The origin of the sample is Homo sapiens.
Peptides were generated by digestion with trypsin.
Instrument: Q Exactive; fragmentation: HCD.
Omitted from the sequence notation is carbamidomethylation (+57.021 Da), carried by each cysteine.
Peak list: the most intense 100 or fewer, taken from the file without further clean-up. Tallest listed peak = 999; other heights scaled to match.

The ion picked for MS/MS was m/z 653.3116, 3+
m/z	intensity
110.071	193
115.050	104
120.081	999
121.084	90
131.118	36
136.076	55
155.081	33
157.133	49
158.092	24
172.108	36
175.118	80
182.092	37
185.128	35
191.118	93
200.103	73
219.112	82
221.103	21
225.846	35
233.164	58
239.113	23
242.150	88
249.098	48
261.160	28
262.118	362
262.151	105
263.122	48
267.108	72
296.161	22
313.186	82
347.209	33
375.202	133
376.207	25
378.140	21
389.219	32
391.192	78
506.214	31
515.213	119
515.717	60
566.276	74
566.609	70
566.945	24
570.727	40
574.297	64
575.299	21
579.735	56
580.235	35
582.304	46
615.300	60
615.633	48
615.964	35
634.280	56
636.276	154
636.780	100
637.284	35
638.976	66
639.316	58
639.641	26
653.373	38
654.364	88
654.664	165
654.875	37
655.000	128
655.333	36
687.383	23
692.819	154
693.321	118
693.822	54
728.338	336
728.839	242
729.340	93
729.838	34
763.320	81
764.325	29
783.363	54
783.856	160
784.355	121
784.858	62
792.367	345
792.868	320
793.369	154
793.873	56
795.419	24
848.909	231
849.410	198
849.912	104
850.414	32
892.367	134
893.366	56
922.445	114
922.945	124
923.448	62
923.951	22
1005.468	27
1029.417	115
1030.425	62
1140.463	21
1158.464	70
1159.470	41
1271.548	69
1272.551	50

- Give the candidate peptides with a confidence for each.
  [+43.0058]-AFLQAILEHEEQDESR
Estimated probability: 90%
Close rivals: -

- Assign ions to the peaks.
  110.071 is imm. H, 115.050 is b(1), 120.081 is imm. F, 121.084 is imm. F iso1, 157.133 is internal AI-CO, 158.092 is y(1)-NH3, 172.108 is internal QA-CO, 175.118 is y(1), 185.128 is internal AI, 200.103 is internal QA, 233.164 is internal FL-CO, 239.113 is internal EH-CO, 242.150 is internal LQ, 249.098 is internal EH-H2O, 261.160 is internal FL, 262.118 is b(2), 262.151 is y(2), 263.122 is b(2) iso1, 267.108 is internal EH, 313.186 is internal LQA, 347.209 is a(3), 375.202 is b(3), 376.207 is b(3) iso1, 389.219 is internal FLQ, 391.192 is y(3), 506.214 is y(4), 515.213 is y(8)++, 515.717 is y(8)++ iso1, 566.276 is y(14)+++, 566.609 is y(14)+++ iso1, 566.945 is y(14)+++ iso2, 570.727 is y(9)-H2O++, 574.297 is b(5), 575.299 is b(5) iso1, 579.735 is y(9)++, 580.235 is y(9)++ iso1, 615.300 is y(15)+++, 615.633 is y(15)+++ iso1, 615.964 is y(15)+++ iso2, 634.280 is y(5), 636.276 is y(10)++, 636.780 is y(10)++ iso1, 637.284 is y(10)++ iso2, 687.383 is b(6), 692.819 is y(11)++, 693.321 is y(11)++ iso1, 693.822 is y(11)++ iso2, 728.338 is y(12)++, 728.839 is y(12)++ iso1, 729.340 is y(12)++ iso2, 729.838 is y(12)++ iso3, 763.320 is y(6), 764.325 is y(6) iso1, 783.363 is y(13)-H2O++, 783.856 is y(13)-NH3++, 784.355 is y(13)-NH3++ iso1, 784.858 is y(13)-NH3++ iso2, 792.367 is y(13)++, 792.868 is y(13)++ iso1, 793.369 is y(13)++ iso2, 793.873 is y(13)++ iso3, 892.367 is y(7), 893.366 is y(7) iso1, 922.445 is y(15)++, 922.945 is y(15)++ iso1, 923.448 is y(15)++ iso2, 923.951 is y(15)++ iso3, 1029.417 is y(8), 1030.425 is y(8) iso1, 1140.463 is y(9)-H2O, 1158.464 is y(9), 1159.470 is y(9) iso1, 1271.548 is y(10), 1272.551 is y(10) iso1